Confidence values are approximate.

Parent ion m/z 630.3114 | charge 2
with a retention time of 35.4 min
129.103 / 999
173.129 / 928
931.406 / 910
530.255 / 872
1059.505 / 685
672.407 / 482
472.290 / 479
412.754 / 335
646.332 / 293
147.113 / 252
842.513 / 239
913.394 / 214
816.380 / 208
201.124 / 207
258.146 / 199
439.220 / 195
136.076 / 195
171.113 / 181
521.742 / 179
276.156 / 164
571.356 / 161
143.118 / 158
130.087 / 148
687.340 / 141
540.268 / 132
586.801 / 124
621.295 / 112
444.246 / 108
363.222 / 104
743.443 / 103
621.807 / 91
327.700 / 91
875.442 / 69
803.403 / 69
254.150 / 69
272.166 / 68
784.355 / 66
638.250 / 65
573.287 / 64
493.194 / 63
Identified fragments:
y1-18: 129.103
a2: 173.129
y7: 931.406
y8^2: 530.255
y8: 1059.505
y1: 147.113
y7-18: 913.394
y6: 816.380
b2: 201.124
y2-18: 258.146
y3: 439.220
immonium Y: 136.076
y8-17^2: 521.742
y2: 276.156
y1-17: 130.087
y5: 687.340
y4: 540.268
y9^2: 586.801
b4: 444.246
b7-18: 803.403
b5: 573.287
int DEFT: 493.194
Top hit: SLKDEFTYEK [high]
PTMs: none
Elemental formula: C57H86N12O20
Precursor mass error: +0.1 ppm
Explained intensity: 69%
Backbone bonds with an ion: 9 of 9
Protein: E3 ubiquitin-protein ligase RNF13 (RNF13, O43567)
Location: 157-166
Protein's organism: Homo sapiens

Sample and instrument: The sample was prepared from Homo sapiens. Note that fragmentation was by HCD.